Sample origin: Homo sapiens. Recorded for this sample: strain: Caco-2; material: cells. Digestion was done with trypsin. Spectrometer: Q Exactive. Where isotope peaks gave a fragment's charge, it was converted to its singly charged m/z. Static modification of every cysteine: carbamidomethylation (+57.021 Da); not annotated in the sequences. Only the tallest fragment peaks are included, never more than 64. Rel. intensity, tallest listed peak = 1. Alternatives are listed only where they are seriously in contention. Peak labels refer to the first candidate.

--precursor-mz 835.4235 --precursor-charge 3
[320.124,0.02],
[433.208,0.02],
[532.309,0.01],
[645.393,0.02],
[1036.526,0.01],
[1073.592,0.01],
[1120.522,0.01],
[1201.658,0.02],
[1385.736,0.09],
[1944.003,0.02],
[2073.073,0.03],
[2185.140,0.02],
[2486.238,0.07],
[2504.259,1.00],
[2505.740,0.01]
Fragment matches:
* 532.309 = y_5
* 645.393 = y_6
* 2073.073 = y_19
* 2504.259 = precursor
Peptide: NGFIQSLK(+27.99)DDPSQSTNVLGEAKK
ID confidence: very weak
Not ruled out: NGFIQSLKDDPSQS(+27.99)TNVLGEAKK - very weak; NGFIQSLKDDPS(+27.99)QSTNVLGEAKK - very weak; NGFIQS(+27.99)LKDDPSQSTNVLGEAKK - very weak
Measured neutral mass: 2503.249 Da